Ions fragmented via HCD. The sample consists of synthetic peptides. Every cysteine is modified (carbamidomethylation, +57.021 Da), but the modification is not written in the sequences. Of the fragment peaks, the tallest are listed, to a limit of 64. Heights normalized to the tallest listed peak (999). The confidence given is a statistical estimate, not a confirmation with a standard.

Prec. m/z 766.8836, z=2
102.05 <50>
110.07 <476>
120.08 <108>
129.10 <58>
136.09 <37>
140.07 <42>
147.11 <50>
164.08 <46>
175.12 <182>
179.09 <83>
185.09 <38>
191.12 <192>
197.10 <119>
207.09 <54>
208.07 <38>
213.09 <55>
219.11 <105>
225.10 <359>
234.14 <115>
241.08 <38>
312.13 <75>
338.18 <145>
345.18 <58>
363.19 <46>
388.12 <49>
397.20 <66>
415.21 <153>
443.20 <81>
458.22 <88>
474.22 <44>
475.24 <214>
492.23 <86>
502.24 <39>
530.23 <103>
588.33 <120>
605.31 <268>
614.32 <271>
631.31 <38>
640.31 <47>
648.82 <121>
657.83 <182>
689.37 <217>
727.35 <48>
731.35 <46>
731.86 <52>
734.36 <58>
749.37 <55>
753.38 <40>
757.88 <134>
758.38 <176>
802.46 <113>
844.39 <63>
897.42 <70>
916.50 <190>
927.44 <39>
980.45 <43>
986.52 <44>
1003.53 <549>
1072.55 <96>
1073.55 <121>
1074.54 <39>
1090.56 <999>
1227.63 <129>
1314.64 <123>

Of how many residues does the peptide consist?
It contains 13 residues.

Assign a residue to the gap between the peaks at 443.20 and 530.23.
The observed gap, 87.03, agrees with the residue mass of serine (S), 87.03.

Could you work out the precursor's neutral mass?
The calculation (m/z − 1.00728) × 2 returns 1531.753 Da.

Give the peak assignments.
| m/z | ion |
|---|---|
| 175.12 | y1 |
| 338.18 | y2 |
| 475.24 | y3 |
| 588.33 | y4 |
| 689.37 | y5 |
| 802.46 | y6 |
| 916.50 | y7 |
| 1003.53 | y8 |
| 1090.56 | y9 |
| 1227.63 | y10 |
| 614.32 | y10^2 |
| 1314.64 | y11 |
| 657.83 | y11^2 |
| 219.11 | b2 |
| 443.20 | b4 |
| 530.23 | b5 |
| 844.39 | b8 |
| 458.22 | y3-NH3 |
| 986.52 | y8-NH3 |
| 1072.55 | y9-H2O |
| 1073.55 | y9-NH3 |
| 605.31 | y10-H2O^2 |
| 648.82 | y11-H2O^2 |
| 927.44 | b9-H2O |
| 191.12 | a2 |
| 415.21 | a4 |
| 502.24 | a5 |
| 757.88 | prec-H2O^2 |
| 758.38 | prec-NH3^2 |
| 197.10 | SH-CO internal |
| 207.09 | SH-H2O internal |
| 225.10 | SH internal |
| 312.13 | SHS internal |
| 110.07 | immonium H |
| 120.08 | immonium F |

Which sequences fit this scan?
AFSHSSNLTLHYR
Probability correct: 99%

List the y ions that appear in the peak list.
y1, y2, y3, y4, y5, y6, y7, y8, y9, y10 and y11.

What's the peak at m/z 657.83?
The ion at m/z 657.83 is y11^2, corresponding to the last 11 residues (SHSSNLTLHYR), charge 2+.

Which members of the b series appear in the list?
b2, b4, b5 and b8.